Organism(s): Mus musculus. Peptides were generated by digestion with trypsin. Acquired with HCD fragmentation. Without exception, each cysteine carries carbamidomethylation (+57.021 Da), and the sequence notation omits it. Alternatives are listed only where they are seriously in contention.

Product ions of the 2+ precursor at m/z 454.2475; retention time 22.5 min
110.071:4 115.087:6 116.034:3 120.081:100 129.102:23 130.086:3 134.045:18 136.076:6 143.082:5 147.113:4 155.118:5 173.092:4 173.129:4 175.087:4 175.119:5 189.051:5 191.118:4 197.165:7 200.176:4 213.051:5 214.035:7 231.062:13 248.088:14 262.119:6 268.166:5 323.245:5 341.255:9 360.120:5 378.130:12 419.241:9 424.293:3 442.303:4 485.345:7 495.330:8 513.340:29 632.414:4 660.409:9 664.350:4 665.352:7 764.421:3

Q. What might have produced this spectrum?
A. KVITAFND
Estimated probability: 99%

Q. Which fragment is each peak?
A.
  116.034 y1-H2O+
  120.081 Imm-F
  134.045 y1+
  173.092 internal TA
  200.176 a2+
  231.062 y2-NH3+
  248.088 y2+
  262.119 internal FN
  323.245 b3-H2O+
  341.255 b3+
  378.130 y3-NH3+
  424.293 b4-H2O+
  442.303 b4+
  485.345 a5+
  495.330 b5-H2O+
  513.340 b5+
  632.414 a6+
  660.409 b6+

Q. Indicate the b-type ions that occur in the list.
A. b3, b4, b5 and b6.

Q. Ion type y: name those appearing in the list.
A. y1 and y2.

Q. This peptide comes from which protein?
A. Hemoglobin subunit beta-1 (Hbb-b1, P02088), residues 67 to 74 (shared; other genes: 2).